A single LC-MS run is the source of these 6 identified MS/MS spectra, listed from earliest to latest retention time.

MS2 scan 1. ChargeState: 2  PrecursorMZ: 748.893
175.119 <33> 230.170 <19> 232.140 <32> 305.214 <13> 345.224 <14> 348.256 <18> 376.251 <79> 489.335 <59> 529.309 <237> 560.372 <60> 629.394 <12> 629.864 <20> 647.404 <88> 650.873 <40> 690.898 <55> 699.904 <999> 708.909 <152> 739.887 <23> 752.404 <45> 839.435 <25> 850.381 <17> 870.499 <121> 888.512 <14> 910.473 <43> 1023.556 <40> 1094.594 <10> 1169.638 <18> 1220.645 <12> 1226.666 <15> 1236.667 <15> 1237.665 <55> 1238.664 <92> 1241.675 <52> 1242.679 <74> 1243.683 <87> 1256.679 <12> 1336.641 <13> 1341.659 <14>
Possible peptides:
  [TMTpro]-AIASPGS[Phospho]PSLGR [95%]
Modified residues: a TMTpro tag on the N-terminus and phosphorylation on S7 | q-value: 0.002 | Precursor neutral mass: 1495.771 Da | Order not fixed by the main ion series: P5-S7, P8-S9
Annotation:
- 699.904: precursor-H3PO4^2
- 529.309: y5
- 870.499: b7-H3PO4
- 647.404: b4
- 376.251: b1
- 560.372: b3
- 489.335: b2
- 752.404: y8-H3PO4
- 910.473: y10-H3PO4
- 1023.556: y11-H3PO4
- 175.119: y1
- 232.140: y2
- 839.435: y9-H3PO4
- 739.887: precursor-H2O^2
- 348.256: a1
- 850.381: y8
- 345.224: y3
- 305.214: whole tag
- 629.394: b4-H2O

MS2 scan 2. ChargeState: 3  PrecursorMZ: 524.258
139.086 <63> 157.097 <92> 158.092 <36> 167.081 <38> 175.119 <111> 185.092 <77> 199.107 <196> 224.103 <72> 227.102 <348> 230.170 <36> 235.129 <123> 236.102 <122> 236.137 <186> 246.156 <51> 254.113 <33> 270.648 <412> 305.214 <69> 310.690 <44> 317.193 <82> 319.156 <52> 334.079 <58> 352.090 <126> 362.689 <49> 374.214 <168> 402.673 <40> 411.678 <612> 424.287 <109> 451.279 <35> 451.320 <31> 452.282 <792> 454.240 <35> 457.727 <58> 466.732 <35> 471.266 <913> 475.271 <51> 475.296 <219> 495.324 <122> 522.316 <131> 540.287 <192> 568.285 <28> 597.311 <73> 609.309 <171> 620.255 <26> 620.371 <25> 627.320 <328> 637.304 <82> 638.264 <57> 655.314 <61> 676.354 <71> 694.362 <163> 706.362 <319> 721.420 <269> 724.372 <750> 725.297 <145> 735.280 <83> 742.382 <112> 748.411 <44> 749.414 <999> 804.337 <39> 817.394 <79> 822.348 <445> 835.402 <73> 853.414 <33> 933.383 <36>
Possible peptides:
  [TMTpro]-FAPEPSS[Phospho]PGAAR [99%]
Modified residues: a TMTpro tag on the N-terminus and phosphorylation on S7 | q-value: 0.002 | Precursor neutral mass: 1569.752 Da | Order not fixed by the main ion series: A2-P3
Annotation:
- 749.414: b4
- 471.266: y5
- 452.282: b1
- 724.372: y8-H3PO4
- 411.678: y8^2
- 822.348: y8
- 270.648: y6-H3PO4^2
- 227.102: PE internal
- 627.320: y7-H3PO4
- 721.420: a4
- 199.107: PE-CO internal
- 540.287: y6-H3PO4
- 236.137: y5^2
- 374.214: y4
- 725.297: y7
- 352.090: PSS[Phospho] internal
- 495.324: a2
- 175.119: y1
- 424.287: a1
- 157.097: PS-CO internal
- 317.193: y3
- 185.092: PS internal
- 305.214: whole tag
- 334.079: PSS[Phospho]-H2O internal
- 638.264: y6
- 246.156: y2
- 362.689: y8-H3PO4^2
- 402.673: y8-H2O^2
- 804.337: y8-H2O
- 167.081: PS-H2O internal
- 158.092: y1-NH3
- 933.383: y9-H2O
- 454.240: y5-NH3
- 853.414: y9-H3PO4
- 620.255: y6-H2O
- 620.371: b3

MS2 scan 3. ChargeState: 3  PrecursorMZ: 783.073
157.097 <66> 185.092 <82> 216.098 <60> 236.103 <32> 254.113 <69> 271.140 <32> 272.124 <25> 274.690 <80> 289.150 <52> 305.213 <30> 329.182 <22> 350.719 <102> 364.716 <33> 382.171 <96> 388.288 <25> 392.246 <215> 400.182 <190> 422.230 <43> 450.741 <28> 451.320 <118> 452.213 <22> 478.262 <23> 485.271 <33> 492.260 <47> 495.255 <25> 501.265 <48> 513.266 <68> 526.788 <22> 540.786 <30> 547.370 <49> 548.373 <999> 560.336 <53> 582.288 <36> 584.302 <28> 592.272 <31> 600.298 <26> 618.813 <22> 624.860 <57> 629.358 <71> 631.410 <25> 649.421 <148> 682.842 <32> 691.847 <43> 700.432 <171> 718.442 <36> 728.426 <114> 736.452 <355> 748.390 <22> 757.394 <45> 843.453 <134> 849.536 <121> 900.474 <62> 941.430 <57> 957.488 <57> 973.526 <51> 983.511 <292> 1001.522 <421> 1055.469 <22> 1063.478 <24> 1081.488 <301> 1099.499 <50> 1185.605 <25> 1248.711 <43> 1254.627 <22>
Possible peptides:
  [TMTpro]-SPAS[Phospho]VN[Deamidated]GTPSSQLSTPK[TMTpro] [90%]
Modified residues: a TMTpro tag on the N-terminus, phosphorylation on S4, deamidation on N6 and a TMTpro tag on K17 | Precursor neutral mass: 2346.197 Da | Order not fixed by the main ion series: P2-A3, S4-N6, G7-T8, P9-Q12
Annotation:
- 548.373: y2
- 1001.522: b8-H3PO4
- 736.452: y4
- 1081.488: b8-H2O
- 392.246: b1
- 400.182: PSSQ internal
- 649.421: y3
- 843.453: b6-H3PO4
- 849.536: y5
- 451.320: y1
- 728.426: b5-H3PO4
- 185.092: PS internal
- 274.690: y2^2
- 629.358: b4-H3PO4
- 513.266: PSSQL internal
- 157.097: PS-CO internal
- 900.474: b7-H3PO4
- 216.098: SQ internal
- 941.430: b6
- 624.860: y9^2
- 560.336: b3
- 1099.499: b8
- 1248.711: y9
- 718.442: y4-H2O
- 305.213: whole tag
- 600.298: PSSQLS internal
- 1185.605: b10-H3PO4
- 631.410: y3-H2O
- 272.124: VN[Deamidated]G internal
- 329.182: SQL internal

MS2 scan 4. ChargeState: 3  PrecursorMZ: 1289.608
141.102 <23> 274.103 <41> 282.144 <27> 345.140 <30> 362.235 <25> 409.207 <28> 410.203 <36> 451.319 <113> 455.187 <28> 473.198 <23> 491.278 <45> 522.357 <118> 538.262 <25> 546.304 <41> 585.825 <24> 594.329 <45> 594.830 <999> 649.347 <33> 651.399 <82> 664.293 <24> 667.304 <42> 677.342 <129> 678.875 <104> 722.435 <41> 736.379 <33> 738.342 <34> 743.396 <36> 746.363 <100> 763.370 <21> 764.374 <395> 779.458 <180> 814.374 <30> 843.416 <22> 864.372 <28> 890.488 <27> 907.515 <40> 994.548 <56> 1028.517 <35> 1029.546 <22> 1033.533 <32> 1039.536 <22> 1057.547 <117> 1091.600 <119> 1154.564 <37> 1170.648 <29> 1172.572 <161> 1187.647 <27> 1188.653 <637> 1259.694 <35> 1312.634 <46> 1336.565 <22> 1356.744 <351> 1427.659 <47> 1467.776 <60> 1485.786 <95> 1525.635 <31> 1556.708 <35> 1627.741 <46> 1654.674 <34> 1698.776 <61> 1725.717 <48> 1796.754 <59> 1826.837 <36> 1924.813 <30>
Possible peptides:
  [TMTpro]-GEGESPPVN[Deamidated]GT[Phospho]DEAAGATGDAIEPAPPSQGAEAK[TMTpro] [90%]
Modified residues: a TMTpro tag on the N-terminus, deamidation on N9, phosphorylation on T11 and a TMTpro tag on K34 | Precursor neutral mass: 3865.802 Da | Order not fixed by the main ion series: G3-E4, P6-V8, G10-D12, G16-A17, T18-I22
Annotation:
- 594.830: y9^2
- 1188.653: y9
- 764.374: b5
- 1356.744: y11
- 779.458: y5
- 1172.572: b9
- 677.342: b4
- 1091.600: y8
- 522.357: y2
- 1057.547: b8
- 451.319: y1
- 678.875: y11^2
- 746.363: b5-H2O
- 1485.786: y12
- 651.399: y3
- 1698.776: b15-H3PO4
- 1467.776: y12-H2O
- 1796.754: b15
- 994.548: y7
- 1725.717: b14
- 1427.659: b12-H3PO4
- 1627.741: b14-H3PO4
- 1312.634: b11-H3PO4
- 491.278: b2
- 546.304: y8^2
- 274.103: GES internal
- 722.435: y4
- 907.515: y6
- 1154.564: b9-H2O
- 1826.837: b17-H3PO4
- 410.203: PPSQ internal
- 743.396: y12^2
- 1259.694: y10
- 1556.708: b13-H3PO4
- 1654.674: b13
- 736.379: a5
- 649.347: a4
- 1525.635: b12
- 1924.813: b17
- 345.140: ATGD internal
- 1170.648: y9-H2O
- 409.207: PPVN[Deamidated] internal
- 890.488: y6-NH3
- 282.144: SPP internal
- 538.262: PPSQGA internal
- 362.235: b1
- 585.825: y9-H2O^2
- 843.416: b6-H2O
- 1029.546: a8
- 1039.536: b8-H2O

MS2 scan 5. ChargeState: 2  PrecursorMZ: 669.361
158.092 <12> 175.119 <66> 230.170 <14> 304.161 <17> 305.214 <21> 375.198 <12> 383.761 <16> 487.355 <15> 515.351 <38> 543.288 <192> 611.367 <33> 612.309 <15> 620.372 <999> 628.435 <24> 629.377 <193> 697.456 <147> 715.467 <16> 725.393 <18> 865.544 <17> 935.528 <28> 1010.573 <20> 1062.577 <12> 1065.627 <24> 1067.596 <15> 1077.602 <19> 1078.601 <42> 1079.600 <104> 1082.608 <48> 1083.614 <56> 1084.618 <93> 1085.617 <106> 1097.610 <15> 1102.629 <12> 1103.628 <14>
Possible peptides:
  [TMTpro]-PLIS[Phospho]PAAER [99%]
Modified residues: a TMTpro tag on the N-terminus and phosphorylation on S4 | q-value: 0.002 | Precursor neutral mass: 1336.707 Da | Order not fixed by the main ion series: P1-L2, P5-A6
Annotation:
- 620.372: precursor-H3PO4^2
- 543.288: y5
- 697.456: b4-H3PO4
- 175.119: y1
- 515.351: b2
- 628.435: b3
- 1065.627: b8-H3PO4
- 305.214: whole tag
- 725.393: y7-H3PO4
- 865.544: b6-H3PO4
- 304.161: y2
- 487.355: a2
- 612.309: y6-H3PO4
- 375.198: y3
- 158.092: y1-NH3

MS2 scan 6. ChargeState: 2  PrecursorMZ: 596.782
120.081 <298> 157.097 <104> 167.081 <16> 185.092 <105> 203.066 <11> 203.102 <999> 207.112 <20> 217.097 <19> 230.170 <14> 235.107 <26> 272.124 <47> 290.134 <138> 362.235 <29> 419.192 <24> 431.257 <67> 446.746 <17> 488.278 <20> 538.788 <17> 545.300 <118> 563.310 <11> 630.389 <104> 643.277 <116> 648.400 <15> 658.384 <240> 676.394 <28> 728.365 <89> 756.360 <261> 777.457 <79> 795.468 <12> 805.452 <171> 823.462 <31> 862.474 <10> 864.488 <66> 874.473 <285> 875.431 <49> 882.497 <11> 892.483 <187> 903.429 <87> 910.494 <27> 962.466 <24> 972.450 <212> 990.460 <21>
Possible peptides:
  [TMTpro]-GS[Phospho]GGLFSPS [99%]
Modified residues: a TMTpro tag on the N-terminus and phosphorylation on S2 | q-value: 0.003 | Precursor neutral mass: 1191.549 Da | Order not fixed by the main ion series: S2-G4, P8-S9
Annotation:
- 203.102: y2
- 120.081: immonium F
- 756.360: b5
- 658.384: b5-H3PO4
- 972.450: b7-H2O
- 892.483: b7-H3PO4
- 805.452: b6-H3PO4
- 290.134: y3
- 545.300: b4-H3PO4
- 643.277: b4
- 185.092: y2-H2O
- 728.365: a5
- 903.429: b6
- 431.257: b2-H3PO4
- 875.431: a6
- 272.124: y3-H2O
- 362.235: b1
- 235.107: FS internal
- 419.192: y4-H2O
- 962.466: a7
- 990.460: b7
- 488.278: b3-H3PO4
- 207.112: FS-CO internal
- 217.097: FS-H2O internal

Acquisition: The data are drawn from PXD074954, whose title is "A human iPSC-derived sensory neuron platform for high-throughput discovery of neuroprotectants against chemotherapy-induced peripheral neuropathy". The origin of the sample is Homo sapiens. SDS lysis, reduction/alkylation, methanol/chloroform precipitation, Lys-C/trypsin digestion, Fe-NTA phosphopeptide enrichment, TMTpro 18plex labelling, high-pH reversed-phase fractionation into 24 fractions, LC-MS/MS on Orbitrap Ascend. Conditions of this sample: run type: fraction series; extract: Fe-NTA phosphopeptide enrichment; fraction: 18. The peptides come from proteins digested with trypsin. Acquisition details: instrument Orbitrap Ascend, fragmentation HCD.